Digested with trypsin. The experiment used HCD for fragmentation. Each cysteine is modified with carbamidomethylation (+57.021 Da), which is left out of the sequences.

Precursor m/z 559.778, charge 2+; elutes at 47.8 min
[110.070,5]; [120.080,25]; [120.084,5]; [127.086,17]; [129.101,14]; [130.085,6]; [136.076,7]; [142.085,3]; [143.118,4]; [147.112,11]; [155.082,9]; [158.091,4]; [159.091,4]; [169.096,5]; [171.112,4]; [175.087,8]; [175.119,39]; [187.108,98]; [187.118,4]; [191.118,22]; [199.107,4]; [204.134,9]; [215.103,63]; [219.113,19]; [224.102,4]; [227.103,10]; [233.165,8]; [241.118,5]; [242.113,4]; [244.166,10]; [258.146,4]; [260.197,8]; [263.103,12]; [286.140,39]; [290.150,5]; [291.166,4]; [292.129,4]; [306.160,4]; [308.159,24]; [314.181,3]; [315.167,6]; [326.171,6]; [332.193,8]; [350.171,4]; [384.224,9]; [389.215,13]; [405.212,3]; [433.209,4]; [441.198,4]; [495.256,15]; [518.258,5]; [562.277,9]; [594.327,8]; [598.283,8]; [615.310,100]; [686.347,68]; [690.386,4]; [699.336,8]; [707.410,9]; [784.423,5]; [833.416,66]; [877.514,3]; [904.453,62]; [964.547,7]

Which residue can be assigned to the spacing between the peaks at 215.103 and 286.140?
The observed gap, 71.037, agrees with the residue mass of alanine (A), 71.037.

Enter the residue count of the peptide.
The peptide has 10 residues.

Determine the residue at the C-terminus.
R = arginine.

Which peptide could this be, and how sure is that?
DVAFAPEVDR
How sure: 0.99
Other candidates: none

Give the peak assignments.
m/z 120.080: imm F
m/z 143.118: internal-VA-CO
m/z 158.091: y1-NH3
m/z 169.096: internal-AP
m/z 171.112: internal-VA
m/z 175.119: y1
m/z 187.108: a2
m/z 191.118: internal-AF-CO
m/z 199.107: internal-PE-CO
m/z 215.103: b2
m/z 219.113: internal-AF
m/z 227.103: internal-PE
m/z 258.146: a3
m/z 286.140: b3
m/z 290.150: y2
m/z 308.159: y5(2+)
m/z 326.171: internal-PEV
m/z 389.215: y3
m/z 405.212: a4
m/z 433.209: b4
m/z 441.198: internal-PEVD
m/z 518.258: y4
m/z 598.283: y5-NH3
m/z 615.310: y5
m/z 686.347: y6
m/z 833.416: y7
m/z 904.453: y8

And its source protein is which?
Nesprin-1 (SYNE1, Q8NF91), residues 2049 to 2058.

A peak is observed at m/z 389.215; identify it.
Assignment for m/z 389.215: y3, i.e. the last 3 residues (VDR), charge 1+.

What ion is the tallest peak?
For m/z 615.310, the assignment is y5: the last 5 residues (PEVDR), charge 1+.